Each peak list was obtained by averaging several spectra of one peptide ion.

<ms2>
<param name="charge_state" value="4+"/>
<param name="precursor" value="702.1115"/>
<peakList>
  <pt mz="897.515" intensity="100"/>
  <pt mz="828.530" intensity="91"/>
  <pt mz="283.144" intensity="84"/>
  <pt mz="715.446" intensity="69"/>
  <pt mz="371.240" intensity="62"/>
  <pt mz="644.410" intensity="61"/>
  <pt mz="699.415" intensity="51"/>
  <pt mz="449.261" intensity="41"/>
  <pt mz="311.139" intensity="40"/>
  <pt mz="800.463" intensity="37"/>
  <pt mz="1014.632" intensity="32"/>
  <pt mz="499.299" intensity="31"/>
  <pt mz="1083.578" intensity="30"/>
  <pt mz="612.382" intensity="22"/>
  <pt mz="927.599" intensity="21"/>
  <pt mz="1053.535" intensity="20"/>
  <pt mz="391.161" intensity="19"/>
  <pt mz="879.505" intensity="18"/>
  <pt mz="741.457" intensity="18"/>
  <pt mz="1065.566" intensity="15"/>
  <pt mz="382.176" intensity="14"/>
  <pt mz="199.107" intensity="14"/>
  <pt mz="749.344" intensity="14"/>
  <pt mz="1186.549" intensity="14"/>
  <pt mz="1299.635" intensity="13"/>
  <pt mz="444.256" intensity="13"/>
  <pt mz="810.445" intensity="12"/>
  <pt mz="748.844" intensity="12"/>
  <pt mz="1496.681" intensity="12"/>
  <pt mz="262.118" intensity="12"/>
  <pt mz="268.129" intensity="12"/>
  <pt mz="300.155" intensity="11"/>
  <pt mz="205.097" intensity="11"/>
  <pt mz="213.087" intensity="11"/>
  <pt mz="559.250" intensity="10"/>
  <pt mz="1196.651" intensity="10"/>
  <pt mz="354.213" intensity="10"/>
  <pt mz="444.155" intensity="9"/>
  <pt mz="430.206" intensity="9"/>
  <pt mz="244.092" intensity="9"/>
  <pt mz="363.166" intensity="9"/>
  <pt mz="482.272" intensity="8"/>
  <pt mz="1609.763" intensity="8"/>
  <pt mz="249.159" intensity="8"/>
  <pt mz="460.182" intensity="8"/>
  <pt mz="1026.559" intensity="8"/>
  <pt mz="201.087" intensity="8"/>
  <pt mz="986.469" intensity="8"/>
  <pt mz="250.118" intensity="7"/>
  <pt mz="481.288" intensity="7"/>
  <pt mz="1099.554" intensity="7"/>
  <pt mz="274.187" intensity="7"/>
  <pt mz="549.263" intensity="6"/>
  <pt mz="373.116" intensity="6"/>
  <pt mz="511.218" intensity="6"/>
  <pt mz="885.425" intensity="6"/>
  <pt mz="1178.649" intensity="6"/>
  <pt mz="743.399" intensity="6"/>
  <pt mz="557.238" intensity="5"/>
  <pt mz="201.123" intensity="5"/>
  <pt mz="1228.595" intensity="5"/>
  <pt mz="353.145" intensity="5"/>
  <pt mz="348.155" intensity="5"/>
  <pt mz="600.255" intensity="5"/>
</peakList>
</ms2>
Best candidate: YFAETTALRPDC[Carbamidomethyl]AIIGEPTSLQPVR
Confidence in the match: secure, 99%
Lower-ranked matches: nothing close
Chemical formula: C124H197N33O39S
Calculated monoisotopic mass: 2804.4167 Da
Backbone bonds with an ion: 15 of 24
From protein: Acetylornithine deacetylase (argE, P23908)
Residues: 153-177
What each peak is: 199.107 is int(PT), 201.087 is int(AE), 201.123 is int(SL), 213.087 is int(PD), 274.187 is y2, 283.144 is a2, 300.155 is int(IGE), 311.139 is b2, 348.155 is int(FAE), 354.213 is y3-NH3, 371.240 is y3, 373.116 is int(PDC[Carbamidomethyl]), 382.176 is b3, 444.155 is int(PDC[Carbamidomethyl]A), 449.261 is y8 2+, 460.182 is int(DC[Carbamidomethyl]AI), 481.288 is y4-H2O, 482.272 is y4-NH3, 499.299 is y4, 511.218 is b4, 557.238 is int(PDC[Carbamidomethyl]AI), 612.382 is y5, 699.415 is y6, 748.844 is b13 2+, 749.344 is b13 2+ 13C, 800.463 is y7, 879.505 is y8-H2O, 897.515 is y8, 1026.559 is y9, 1053.535 is b9, 1065.566 is y10-H2O, 1083.578 is y10, 1178.649 is y11-H2O, 1196.651 is y11, 1496.681 is b13, 1609.763 is b14

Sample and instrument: Origin (species): Escherichia coli. Acquired with HCD fragmentation.